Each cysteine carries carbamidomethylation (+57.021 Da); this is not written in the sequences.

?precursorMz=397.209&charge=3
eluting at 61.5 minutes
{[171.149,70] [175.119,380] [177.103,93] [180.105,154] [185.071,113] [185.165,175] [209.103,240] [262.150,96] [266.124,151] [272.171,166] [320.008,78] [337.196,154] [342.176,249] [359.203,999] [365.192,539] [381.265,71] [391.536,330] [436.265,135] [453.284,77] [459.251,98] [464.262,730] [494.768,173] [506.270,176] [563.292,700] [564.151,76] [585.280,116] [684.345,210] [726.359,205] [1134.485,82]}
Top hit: HAGVVYGFPSR
ID confidence: firm, 99%
Formula: C55H80N16O14; Theoretical neutral mass: 1188.6040 Da; Protein's organism: Aquifex aeolicus; Precursor neutral mass: 1188.605 Da
Explained peaks: 175.119 is y1, 180.105 is y3++, 209.103 is b2, 262.150 is y2, 266.124 is b3, 337.196 is a4, 342.176 is y3-NH3, 359.203 is y3, 365.192 is b4, 391.536 is precursor-NH3+++, 436.265 is a5, 464.262 is b5, 506.270 is y4, 563.292 is y5, 684.345 is b7, 726.359 is y6

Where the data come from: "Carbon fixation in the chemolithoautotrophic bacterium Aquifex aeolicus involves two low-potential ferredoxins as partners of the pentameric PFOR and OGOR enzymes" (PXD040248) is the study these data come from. The origin of the sample is Aquifex aeolicus. Sample details: strain: VF5; material: cells; medium: SME mineral medium with H2/CO2 and thiosulfate; time: late exponential phase; extract: soluble fraction. The protease here was trypsin. How were the spectra acquired? On Q Exactive, using HCD.